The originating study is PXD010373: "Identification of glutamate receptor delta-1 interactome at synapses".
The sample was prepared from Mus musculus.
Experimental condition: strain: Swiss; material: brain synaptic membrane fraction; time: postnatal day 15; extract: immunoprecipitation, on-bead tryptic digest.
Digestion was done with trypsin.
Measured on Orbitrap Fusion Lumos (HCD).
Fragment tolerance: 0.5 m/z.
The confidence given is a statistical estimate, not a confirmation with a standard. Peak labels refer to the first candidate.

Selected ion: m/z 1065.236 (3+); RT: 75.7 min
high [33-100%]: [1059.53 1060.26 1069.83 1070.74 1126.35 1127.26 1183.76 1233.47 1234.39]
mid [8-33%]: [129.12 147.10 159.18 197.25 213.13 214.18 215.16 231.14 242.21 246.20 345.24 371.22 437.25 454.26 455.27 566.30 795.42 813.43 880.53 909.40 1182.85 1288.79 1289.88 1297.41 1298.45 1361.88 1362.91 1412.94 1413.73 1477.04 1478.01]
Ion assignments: 129.12 [y1-H2O], 147.10 [y1], 214.18 [a2], 242.21 [b2], 246.20 [y2], 345.24 [y3], 371.22 [b3], 454.26 [b4-H2O], 455.27 [b4-NH3], 795.42 [b14-NH3^2 or b14-H2O^2], 813.43 [b7-NH3], 1059.53 [p-H2O^3], 1069.83 [y19^2], 1126.35 [y20^2], 1182.85 [y21^2], 1233.47 [y22^2], 1297.41 [y23^2], 1361.88 [y24^2], 1477.04 [y26^2]
Putative IDs:
#1 QLETEQTILPSLRPTIDINVNSQEEVVK	90%
Mods: none; Calculated monoisotopic mass: 3192.6878 Da; Cleavages seen: 11 of 27; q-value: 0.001; Protein: Band 4.1-like protein 5 (Epb41l5, Q8BGS1); Species: Mus musculus; Precursor neutral mass: 3192.686 Da; Stretches of unproven order: Q1-L2, P10-E25